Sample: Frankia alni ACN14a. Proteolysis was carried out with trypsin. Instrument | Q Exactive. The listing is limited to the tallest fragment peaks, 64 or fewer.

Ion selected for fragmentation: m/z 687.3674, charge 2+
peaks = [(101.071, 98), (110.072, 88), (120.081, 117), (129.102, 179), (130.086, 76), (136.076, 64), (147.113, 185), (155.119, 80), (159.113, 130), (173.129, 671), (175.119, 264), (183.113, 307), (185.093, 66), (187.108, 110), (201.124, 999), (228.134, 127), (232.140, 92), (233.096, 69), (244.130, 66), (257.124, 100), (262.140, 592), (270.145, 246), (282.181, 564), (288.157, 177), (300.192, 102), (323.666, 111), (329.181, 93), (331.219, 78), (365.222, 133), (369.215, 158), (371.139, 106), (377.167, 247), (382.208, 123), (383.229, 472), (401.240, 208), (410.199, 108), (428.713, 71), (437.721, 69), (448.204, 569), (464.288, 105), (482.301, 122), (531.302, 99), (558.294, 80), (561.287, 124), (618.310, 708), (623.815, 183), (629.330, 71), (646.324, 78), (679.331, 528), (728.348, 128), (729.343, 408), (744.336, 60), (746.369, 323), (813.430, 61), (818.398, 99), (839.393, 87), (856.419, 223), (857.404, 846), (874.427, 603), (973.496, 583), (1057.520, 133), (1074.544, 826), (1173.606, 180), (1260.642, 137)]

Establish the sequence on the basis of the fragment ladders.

From precursor m/z 687.3674 and charge 2+, the neutral mass comes to 1372.720 Da.

y ions: C-terminus first, starting mass water plus a proton (19.018):
y1 147.113: +128.095 = K
y2 262.140: +115.027 = D
y3 377.167: +115.027 = D
y4 448.204: +71.037 = A
y5 561.287: +113.083 = L/I
y6 618.310: +57.023 = G
y7 746.369: +128.059 = Q
y8 874.427: +128.058 = Q
y9 973.496: +99.069 = V
y10 1074.544: +101.048 = T
y11 1173.606: +99.062 = V
y12 1260.642: +87.036 = S
What remains between the final y ion and the whole peptide (MH+)? 113.09 = L/I

b fragments, read from the N-terminus, starting with one proton (1.007):
b2 201.124: +200.117 = tentatively L/I + S, or T + V, order unknown
b3 300.192: +99.068 = V
b4 401.240: +101.048 = T

The peptide in the match is LSVTVQQGIADDK, at 1372.720 Da by calculation. The mass differences alone cannot distinguish L from I.

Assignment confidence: 0.99
Assigned peaks:
* 147.11 = y1
* 262.14 = y2
* 377.17 = y3
* 448.20 = y4
* 561.29 = y5
* 618.31 = y6
* 746.37 = y7
* 874.43 = y8
* 437.72 = y8^2+
* 973.50 = y9
* 1074.54 = y10
* 1173.61 = y11
* 1260.64 = y12
* 201.12 = b2
* 300.19 = b3
* 401.24 = b4
* 129.10 = y1-H2O
* 130.09 = y1-NH3
* 244.13 = y2-H2O
* 729.34 = y7-NH3
* 856.42 = y8-H2O
* 857.40 = y8-NH3
* 428.71 = y8-H2O^2+
* 1057.52 = y10-NH3
* 183.11 = b2-H2O
* 282.18 = b3-H2O
* 383.23 = b4-H2O
* 482.30 = b5-H2O
* 173.13 = a2
* 159.11 = internal-SV-CO
* 187.11 = internal-SV
* 228.13 = internal-VQ
* 257.12 = internal-QQ
* 270.15 = internal-SVT-H2O
* 288.16 = internal-SVT
* 329.18 = internal-TVQ
* 101.07 = immonium Q